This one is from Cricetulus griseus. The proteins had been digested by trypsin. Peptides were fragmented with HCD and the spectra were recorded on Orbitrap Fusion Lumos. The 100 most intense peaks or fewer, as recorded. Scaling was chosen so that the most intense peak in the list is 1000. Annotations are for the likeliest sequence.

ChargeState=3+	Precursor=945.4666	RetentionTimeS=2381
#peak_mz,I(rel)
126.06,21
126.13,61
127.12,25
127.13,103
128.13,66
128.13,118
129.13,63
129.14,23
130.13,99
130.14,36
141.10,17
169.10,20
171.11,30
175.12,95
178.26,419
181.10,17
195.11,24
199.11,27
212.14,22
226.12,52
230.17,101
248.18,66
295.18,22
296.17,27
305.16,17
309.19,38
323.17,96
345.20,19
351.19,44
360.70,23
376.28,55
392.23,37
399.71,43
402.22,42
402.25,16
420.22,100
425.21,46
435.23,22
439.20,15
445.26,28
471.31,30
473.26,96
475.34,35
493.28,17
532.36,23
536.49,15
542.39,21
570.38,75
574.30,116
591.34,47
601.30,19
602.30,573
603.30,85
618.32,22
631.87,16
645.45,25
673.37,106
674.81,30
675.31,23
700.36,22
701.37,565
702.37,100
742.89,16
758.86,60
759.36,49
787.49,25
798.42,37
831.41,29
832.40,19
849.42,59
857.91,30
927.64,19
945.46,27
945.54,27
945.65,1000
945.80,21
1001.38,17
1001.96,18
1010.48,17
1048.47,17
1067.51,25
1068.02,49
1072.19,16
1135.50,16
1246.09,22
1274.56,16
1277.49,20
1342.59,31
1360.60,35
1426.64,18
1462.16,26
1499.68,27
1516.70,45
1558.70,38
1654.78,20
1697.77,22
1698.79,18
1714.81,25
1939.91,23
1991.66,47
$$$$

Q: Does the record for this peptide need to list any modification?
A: Yep: a TMT 6/10/11-plex tag on the N-terminus.

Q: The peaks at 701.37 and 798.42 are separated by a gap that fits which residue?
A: A difference of 97.05 is observed; it matches proline (P), residue mass 97.05.

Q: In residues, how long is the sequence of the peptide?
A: 24 amino acid residues.

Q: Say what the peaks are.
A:
- reporter ion, 126.13
- reporter ion, 127.12
- reporter ion, 127.13
- reporter ion, 128.13
- reporter ion, 128.13
- reporter ion, 129.13
- reporter ion, 129.14
- reporter ion, 130.13
- reporter ion, 130.14
- int PA-28, 141.10
- int PA, 169.10
- int PT-28, 171.11
- y1, 175.12
- int PT-18, 181.10
- int PP, 195.11
- int PT, 199.11
- int PQ, 226.12
- intact tag, 230.17
- y4^2, 296.17
- int PPQ, 323.17
- b1, 345.20
- y5^2, 360.70
- b2, 402.22
- int PPPQ, 420.22
- y6^2, 425.21
- a3, 445.26
- b3, 473.26
- y4-17, 574.30
- y4, 591.34
- b4, 602.30
- b4+i, 603.30
- int PPPQPT, 618.32
- a5, 673.37
- y11^2, 674.81
- y11^2+i, 675.31
- b5, 701.37
- b5+i, 702.37
- y13^2, 758.86
- y13^2+i, 759.36
- b6, 798.42
- y6-18, 831.41
- y6-17, 832.40
- y6, 849.42
- y15^2, 857.91
- precursor^3, 945.46
- precursor^3+i, 945.80
- y18-17^2, 1010.48
- y8-17, 1048.47
- y19^2, 1067.51
- y19^2+i, 1068.02
- y10-17, 1274.56
- y13-17, 1499.68
- y13, 1516.70
- y15-17, 1697.77
- y15-17+i, 1698.79
- y15, 1714.81
- y17, 1939.91

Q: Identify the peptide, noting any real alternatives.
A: (+229.16)-DGAEVPPPQPTPAGPETDEEPYRR
How sure: 0.99

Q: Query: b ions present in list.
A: b1, b2, b3, b4, b5 and b6.

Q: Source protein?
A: Metaxin-1 (Mtx1, A0A9J7J7U0), residues 427 to 450 (not unique: other genes encoding it, 2).

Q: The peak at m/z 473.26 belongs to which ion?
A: The peak at m/z 473.26 is assigned to b3, which represents the first 3 residues (DGA), charge 1+.

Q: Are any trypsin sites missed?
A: 1 in total, after R23.